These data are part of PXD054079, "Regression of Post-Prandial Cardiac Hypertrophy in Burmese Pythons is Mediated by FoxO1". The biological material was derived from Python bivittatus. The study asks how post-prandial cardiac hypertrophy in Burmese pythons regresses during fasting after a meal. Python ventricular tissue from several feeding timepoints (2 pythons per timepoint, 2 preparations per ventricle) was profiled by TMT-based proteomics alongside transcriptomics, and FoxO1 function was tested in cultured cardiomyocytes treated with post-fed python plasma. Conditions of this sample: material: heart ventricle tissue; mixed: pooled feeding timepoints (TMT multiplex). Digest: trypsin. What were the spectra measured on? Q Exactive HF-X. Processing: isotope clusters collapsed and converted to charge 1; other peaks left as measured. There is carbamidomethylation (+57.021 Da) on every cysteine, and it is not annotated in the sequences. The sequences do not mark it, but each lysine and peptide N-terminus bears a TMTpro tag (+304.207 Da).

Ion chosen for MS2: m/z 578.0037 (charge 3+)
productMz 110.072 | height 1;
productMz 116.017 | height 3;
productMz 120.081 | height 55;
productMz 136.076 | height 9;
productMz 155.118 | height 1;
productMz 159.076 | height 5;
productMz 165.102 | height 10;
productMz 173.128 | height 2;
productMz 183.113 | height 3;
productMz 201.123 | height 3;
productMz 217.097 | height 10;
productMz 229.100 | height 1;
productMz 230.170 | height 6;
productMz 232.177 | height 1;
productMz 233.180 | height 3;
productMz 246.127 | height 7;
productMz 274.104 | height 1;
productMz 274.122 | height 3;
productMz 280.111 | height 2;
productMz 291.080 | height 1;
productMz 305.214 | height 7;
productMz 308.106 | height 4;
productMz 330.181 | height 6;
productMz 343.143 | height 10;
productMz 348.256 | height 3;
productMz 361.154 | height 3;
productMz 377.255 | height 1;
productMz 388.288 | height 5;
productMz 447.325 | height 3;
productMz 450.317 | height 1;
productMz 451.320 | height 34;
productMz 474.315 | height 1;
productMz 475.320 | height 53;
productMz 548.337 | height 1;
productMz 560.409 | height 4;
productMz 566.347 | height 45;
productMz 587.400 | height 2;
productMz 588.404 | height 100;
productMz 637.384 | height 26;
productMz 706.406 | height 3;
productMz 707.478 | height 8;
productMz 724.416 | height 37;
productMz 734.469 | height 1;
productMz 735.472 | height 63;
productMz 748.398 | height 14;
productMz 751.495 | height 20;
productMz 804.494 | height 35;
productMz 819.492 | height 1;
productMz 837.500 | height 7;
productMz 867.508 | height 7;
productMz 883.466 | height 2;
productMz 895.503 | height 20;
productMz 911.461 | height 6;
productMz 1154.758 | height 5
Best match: AVLFCLSADK (very high, 99%)
Modifications: only the fixed ones | Elemental formula: C66[13C]14H132N14[15N]4O21S | Bond coverage: 8 of 9 | From protein: Cofilin-2 (CFL2, A0A9F2WB31) | Residues: 18-27 | Residues whose order the peaks leave open: A1-V2
Peak assignments:
mz,ion
451.320,y1
566.347,y2
637.384,y3
724.416,y4
837.500,y5
475.320,b2
588.404,b3
735.472,b4
895.503,b5
548.337,y2-H2O
706.406,y4-H2O
819.492,y5-H2O
348.256,a1
447.325,a2
560.409,a3
707.478,a4
867.508,a5
159.076,int(SA)
173.128,int(LS-CO)
183.113,int(LS-H2O)
201.123,int(LS)
246.127,int(CL-CO)
274.104,int(SAD)
274.122,int(CL)
280.111,int(FC-CO)
308.106,int(FC)
343.143,int(CLS-H2O)
361.154,int(CLS)
120.081,immonium F
305.214,tag ion